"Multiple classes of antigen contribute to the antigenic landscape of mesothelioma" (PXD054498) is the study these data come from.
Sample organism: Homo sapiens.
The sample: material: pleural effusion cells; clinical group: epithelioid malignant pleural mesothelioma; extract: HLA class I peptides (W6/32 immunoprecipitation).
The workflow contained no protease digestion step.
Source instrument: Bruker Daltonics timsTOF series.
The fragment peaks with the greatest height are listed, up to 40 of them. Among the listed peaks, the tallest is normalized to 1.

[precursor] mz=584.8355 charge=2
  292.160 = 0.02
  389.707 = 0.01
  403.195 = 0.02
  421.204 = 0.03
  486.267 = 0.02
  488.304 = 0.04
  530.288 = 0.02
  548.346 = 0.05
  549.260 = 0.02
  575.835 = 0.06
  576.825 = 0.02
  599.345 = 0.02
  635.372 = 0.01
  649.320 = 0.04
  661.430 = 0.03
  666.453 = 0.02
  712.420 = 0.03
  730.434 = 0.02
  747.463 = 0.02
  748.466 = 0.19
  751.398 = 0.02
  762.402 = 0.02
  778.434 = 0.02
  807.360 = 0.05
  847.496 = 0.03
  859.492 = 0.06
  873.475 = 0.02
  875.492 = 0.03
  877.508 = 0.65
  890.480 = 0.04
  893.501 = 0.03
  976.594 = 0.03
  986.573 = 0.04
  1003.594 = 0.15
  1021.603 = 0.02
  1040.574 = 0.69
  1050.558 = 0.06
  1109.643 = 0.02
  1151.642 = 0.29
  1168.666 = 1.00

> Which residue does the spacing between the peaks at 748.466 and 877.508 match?
The match is glutamate (E): gap 129.042, residue mass 129.043.

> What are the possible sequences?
{"KYESIRLLF": 0.99}

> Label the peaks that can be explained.
1168.666	prec+
1040.574	y8+
877.508	y7+
748.466	y6+
1003.594	b8+
575.835	prec-H2O++
859.492	y7-H2O+
548.346	y4+
890.480	b7+
986.573	b8-NH3+
661.430	y5+
421.204	b3+
486.267	internal ESIR
730.434	y6-H2O+
403.195	b3-H2O+
292.160	b2+
873.475	b7-NH3+

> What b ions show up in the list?
b2, b3, b7 and b8.